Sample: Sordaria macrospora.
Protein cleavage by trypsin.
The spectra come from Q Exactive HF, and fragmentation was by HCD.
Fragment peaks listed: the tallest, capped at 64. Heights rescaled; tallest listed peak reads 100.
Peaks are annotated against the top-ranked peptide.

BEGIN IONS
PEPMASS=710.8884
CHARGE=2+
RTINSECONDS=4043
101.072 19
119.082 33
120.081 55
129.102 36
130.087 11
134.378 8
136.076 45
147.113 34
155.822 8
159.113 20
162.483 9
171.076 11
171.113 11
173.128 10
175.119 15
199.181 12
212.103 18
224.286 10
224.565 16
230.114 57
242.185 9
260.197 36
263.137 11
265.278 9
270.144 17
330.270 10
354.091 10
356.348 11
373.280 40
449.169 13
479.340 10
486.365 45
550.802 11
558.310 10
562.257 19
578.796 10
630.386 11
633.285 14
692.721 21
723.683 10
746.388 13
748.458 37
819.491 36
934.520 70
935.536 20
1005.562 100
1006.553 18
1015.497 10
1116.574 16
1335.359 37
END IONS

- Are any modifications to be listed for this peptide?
  No reportable modification.

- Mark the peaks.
  147.113 (y1) | 260.197 (y2) | 373.280 (y3) | 486.365 (y4) | 748.458 (y6) | 819.491 (y7) | 934.520 (y8) | 1005.562 (y9) | 129.102 (y1-H2O) | 130.087 (y1-NH3) | 242.185 (y2-H2O) | 558.310 (y10-H2O++) | 270.144 (b3-H2O) | 159.113 (a2) | 212.103 (internal TQ-H2O) | 230.114 (internal TQ) | 449.169 (internal DAFD) | 101.072 (imm. Q) | 120.081 (imm. F)

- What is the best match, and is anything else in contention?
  {"VSTQADAFDILLK": "99%"}

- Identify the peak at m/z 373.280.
  Identity of m/z 373.280: y3 - the last 3 residues (LLK), charge 1+.

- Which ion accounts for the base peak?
  m/z 1005.562 is y9: the last 9 residues (ADAFDILLK), charge 1+.